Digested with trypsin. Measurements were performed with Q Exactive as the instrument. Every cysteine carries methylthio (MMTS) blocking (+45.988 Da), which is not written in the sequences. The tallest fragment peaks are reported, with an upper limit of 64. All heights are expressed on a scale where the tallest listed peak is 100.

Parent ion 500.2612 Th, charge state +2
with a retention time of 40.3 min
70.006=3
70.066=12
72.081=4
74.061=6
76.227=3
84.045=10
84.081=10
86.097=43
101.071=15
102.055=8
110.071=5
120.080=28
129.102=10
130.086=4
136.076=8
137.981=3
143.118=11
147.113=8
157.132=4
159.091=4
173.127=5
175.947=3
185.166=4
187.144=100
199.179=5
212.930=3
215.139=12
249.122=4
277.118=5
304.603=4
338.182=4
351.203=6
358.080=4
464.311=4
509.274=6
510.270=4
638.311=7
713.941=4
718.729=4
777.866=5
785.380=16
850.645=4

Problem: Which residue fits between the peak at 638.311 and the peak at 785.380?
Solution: Taking the difference yields 147.069, in agreement with phenylalanine (F), residue mass 147.068.

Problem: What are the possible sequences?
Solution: TLFESAGFK
Probability correct: 99%

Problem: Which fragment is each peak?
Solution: 74.061: a1, 84.045: imm E-H2O, 84.081: imm K-NH3, 86.097: imm L/I, 102.055: imm E, 120.080: imm F, 129.102: y1-H2O, 130.086: y1-NH3, 147.113: y1, 187.144: a2, 215.139: b2, 249.122: internal FE-CO, 277.118: internal FE, 351.203: y3, 509.274: y5, 638.311: y6, 785.380: y7